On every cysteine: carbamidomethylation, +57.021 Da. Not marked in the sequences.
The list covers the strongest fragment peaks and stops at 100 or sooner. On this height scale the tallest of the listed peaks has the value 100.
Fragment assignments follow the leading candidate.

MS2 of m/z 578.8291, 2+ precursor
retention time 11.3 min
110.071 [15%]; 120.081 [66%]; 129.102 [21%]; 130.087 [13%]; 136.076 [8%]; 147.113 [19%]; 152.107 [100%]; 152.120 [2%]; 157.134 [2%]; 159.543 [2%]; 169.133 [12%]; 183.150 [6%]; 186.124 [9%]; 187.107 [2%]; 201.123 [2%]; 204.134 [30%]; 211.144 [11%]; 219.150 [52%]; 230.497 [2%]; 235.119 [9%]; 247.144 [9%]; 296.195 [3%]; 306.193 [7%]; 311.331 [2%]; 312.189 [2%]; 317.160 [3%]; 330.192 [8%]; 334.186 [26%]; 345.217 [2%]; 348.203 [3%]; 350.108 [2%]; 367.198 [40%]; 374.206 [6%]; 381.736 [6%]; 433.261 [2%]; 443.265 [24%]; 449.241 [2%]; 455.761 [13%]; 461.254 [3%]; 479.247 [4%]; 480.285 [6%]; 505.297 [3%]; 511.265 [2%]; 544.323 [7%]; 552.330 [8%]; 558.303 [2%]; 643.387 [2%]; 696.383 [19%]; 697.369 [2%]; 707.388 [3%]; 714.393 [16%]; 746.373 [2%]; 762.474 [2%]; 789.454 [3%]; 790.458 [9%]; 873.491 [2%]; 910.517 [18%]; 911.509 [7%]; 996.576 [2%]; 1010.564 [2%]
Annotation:
mz,ion
147.113,y1
204.134,y2
367.198,y3
480.285,y4
714.393,y6
910.517,y7
455.761,y7 2+
505.297,y8 2+
247.144,b2
443.265,b3
790.458,b6
129.102,y1-H2O
130.087,y1-NH3
186.124,y2-H2O
187.107,y2-NH3
697.369,y6-NH3
219.150,a2
183.150,internal PI-CO
211.144,internal PI
235.119,internal HP
296.195,internal VK[+68.0262]
306.193,internal K[+68.0262]H-CO
334.186,internal K[+68.0262]H
348.203,internal HPI
374.206,internal PIY
511.265,internal HPIY
544.323,internal K[+68.0262]HPI
110.071,imm. H
120.081,imm. F
136.076,imm. Y
Putative IDs:
#1 FVK[+68.0262]HPIYGK (confidence 99%)
Chemical formula: C58H85N13O12 | Calculated monoisotopic mass: 1155.6441 Da | Bond coverage: 7 of 8 | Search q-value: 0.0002 | Protein: Small ribosomal subunit protein uS17 (rpsQ, P0AG65) | Protein's organism: Escherichia coli | Order not fixed by the main ion series: H4-P5

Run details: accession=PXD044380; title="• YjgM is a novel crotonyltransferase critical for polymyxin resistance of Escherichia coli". Origin (species): Escherichia coli. Conditions of this sample: material: whole-cell protein; genotype: wild type; extract: crotonyl-lysine peptide enrichment. Enzyme: trypsin. How were the spectra acquired? On Q Exactive, using HCD.